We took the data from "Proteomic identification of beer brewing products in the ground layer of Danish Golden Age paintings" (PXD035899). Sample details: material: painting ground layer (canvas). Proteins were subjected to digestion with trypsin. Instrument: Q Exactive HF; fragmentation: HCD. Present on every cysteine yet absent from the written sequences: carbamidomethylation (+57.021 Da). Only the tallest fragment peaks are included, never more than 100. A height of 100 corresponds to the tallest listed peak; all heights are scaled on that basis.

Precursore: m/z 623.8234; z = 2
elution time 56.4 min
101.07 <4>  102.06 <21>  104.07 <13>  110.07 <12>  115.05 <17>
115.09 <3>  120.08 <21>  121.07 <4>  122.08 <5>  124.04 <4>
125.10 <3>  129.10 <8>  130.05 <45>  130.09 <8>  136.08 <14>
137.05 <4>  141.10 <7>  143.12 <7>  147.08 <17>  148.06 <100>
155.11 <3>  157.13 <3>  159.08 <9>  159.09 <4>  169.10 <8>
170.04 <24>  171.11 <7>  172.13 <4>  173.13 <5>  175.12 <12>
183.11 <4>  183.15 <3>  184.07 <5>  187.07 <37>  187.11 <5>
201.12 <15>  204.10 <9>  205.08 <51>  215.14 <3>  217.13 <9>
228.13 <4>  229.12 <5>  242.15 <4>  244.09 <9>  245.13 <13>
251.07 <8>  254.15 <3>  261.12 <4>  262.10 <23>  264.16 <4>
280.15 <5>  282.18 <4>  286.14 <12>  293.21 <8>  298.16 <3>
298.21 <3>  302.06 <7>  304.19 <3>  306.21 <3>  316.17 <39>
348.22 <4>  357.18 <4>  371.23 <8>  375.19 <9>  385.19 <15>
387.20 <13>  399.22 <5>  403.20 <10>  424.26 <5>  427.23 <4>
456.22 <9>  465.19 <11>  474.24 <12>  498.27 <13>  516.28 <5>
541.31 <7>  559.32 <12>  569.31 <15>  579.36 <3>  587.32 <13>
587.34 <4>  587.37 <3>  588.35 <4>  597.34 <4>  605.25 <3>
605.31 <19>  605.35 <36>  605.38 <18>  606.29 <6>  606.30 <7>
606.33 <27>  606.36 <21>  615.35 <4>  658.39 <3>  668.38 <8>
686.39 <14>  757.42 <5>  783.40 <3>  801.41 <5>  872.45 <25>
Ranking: {"APFASIVADIGGQ[Deamidated]": "high, 99%"}
Modified residues: deamidation on Q13
Formula: C56H87N13O19
Mass error: +6.5 ppm
Bond coverage: 11 of 12
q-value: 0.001
Matched peaks: y1+ = 148.06 | y2+ = 205.08 | y3+ = 262.10 | y4+ = 375.19 | b2+ = 169.10 | b3+ = 316.17 | b4+ = 387.20 | b5+ = 474.24 | b6+ = 587.32 | b7+ = 686.39 | b8+ = 757.42 | b9+ = 872.45 | y1-H2O+ = 130.05 | y2-H2O+ = 187.07 | y3-H2O+ = 244.09 | y4-H2O+ = 357.18 | b3-H2O+ = 298.16 | b5-H2O+ = 456.22 | b6-H2O+ = 569.31 | b7-H2O+ = 668.38 | a2+ = 141.10 | a6+ = 559.32 | a7+ = 658.39 | IGG internal = 228.13 | VAD internal = 286.14 | ASIV internal = 371.23 | IVAD internal = 399.22 | PFAS internal = 403.20 | PFASI internal = 516.28 | PFASIV internal = 615.35 | Imm-F = 120.08